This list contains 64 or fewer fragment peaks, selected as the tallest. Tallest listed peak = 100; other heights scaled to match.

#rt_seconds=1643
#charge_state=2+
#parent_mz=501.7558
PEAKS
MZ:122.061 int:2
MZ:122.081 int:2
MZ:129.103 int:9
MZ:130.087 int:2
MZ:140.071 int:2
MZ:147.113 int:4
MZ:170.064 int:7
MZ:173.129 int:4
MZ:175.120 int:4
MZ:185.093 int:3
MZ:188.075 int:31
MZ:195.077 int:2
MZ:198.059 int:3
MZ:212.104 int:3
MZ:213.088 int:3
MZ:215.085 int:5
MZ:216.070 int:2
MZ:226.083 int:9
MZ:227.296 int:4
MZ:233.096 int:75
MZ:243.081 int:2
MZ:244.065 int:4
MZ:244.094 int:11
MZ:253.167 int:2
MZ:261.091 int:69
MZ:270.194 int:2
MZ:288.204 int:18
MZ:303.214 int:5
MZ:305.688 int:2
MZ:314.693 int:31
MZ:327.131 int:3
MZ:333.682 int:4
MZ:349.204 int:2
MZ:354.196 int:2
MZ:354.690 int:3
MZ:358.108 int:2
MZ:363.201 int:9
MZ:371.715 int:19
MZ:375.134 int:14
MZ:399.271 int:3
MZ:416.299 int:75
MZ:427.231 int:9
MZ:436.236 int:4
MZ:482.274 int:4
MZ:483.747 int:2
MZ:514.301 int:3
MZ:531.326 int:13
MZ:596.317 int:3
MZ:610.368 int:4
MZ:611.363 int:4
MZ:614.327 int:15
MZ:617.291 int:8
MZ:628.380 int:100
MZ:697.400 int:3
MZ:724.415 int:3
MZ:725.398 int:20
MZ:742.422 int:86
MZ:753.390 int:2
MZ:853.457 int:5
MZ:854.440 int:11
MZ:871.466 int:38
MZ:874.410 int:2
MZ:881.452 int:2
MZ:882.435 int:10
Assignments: 147.113 [y1 +K], 303.214 [y2 +R], 416.299 [y3 +L], 531.326 [y4 +D], 628.380 [y5 +P], 314.693 [y5(2+)], 742.422 [y6 +N], 371.715 [y6(2+)], 871.466 [y7 +E], 436.236 [y7(2+)], 261.091 [b2 +ME], 375.134 [b3 +N], 129.103 [y1-H2O], 130.087 [y1-NH3], 399.271 [y3-NH3], 514.301 [y4-NH3], 610.368 [y5-H2O], 305.688 [y5-H2O(2+)], 724.415 [y6-H2O], 725.398 [y6-NH3], 363.201 [y6-NH3(2+)], 853.457 [y7-H2O], 854.440 [y7-NH3], 427.231 [y7-H2O(2+)], 243.081 [b2-H2O], 358.108 [b3-NH3], 233.096 [a2], 185.093 [internal PD-CO], 212.104 [internal NP], 213.088 [internal PD], 226.083 [internal EN-H2O], 244.094 [internal EN], 270.194 [internal LR], 327.131 [internal NPD], 482.274 [internal PDLR]
Possible identities:
* MENPDLRK [0.99]
Mods: none
Theoretical neutral mass: 1001.4964 Da
Precursor mass error: +0.6 ppm
Bond coverage: 7 of 7

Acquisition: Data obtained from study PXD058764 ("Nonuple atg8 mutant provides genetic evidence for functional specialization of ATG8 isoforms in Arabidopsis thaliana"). The sample material stems from Arabidopsis thaliana. Recorded for this sample: strain: Col-0; material: seedlings, 7-day-old; extract: streptavidin pull-down of biotinylated proteins, on-bead trypsin digest. The protease here was trypsin. Spectra were acquired by HCD fragmentation; the instrument was Orbitrap Exploris 480.